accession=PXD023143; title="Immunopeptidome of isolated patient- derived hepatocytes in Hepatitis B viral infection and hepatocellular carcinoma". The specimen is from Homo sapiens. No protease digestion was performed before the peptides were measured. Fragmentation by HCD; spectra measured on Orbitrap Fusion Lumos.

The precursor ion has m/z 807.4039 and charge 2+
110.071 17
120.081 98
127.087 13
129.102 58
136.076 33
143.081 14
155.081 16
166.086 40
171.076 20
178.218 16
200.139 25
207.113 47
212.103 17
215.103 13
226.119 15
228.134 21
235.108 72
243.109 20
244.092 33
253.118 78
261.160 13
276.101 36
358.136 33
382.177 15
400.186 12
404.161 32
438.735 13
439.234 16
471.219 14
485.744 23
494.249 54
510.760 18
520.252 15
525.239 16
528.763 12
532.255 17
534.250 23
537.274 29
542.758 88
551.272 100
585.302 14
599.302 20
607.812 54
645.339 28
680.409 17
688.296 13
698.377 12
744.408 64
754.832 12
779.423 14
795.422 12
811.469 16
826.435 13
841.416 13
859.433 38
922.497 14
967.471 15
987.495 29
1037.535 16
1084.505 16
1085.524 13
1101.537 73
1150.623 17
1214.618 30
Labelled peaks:
  120.081 imm(F)
  166.086 y1
  200.139 internal NI-28
  212.103 b2-64
  215.103 internal VD
  228.134 internal NI
  235.108 y2-18
  243.109 internal QN
  244.092 internal DQ
  253.118 y2
  261.160 internal IF
  276.101 b2
  358.136 internal DQN
  382.177 y3-18
  400.186 y3
  404.161 b3
  471.219 internal DQNI
  494.249 b8(2+)
  532.255 b4
  542.758 b9-17(2+)
  551.272 b9(2+)
  599.302 b10-17(2+)
  607.812 b10(2+)
  645.339 b5
  680.409 b6-64
  744.408 b6
  841.416 b7-18
  859.433 b7
  987.495 b8
  1037.535 b9-64
  1084.505 b9-17
  1101.537 b9
  1150.623 b10-64
  1214.618 b10
Best match: M[Oxidation]QQKLVDQNIFSF
Confidence in the match: very high
Not ruled out: none found
PTMs: oxidation on M1
Formula: C72H112N18O22S
Theoretical neutral mass: 1612.7919 Da
Precursor mass error: +0.8 ppm
Share of listed intensity explained: 69%
Bond coverage: 11 of 12
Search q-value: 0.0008
Source protein: Cathepsin D (CTSD, P07339)
Position in protein: 219-231
Species: Homo sapiens
Neutral mass: 1612.793 Da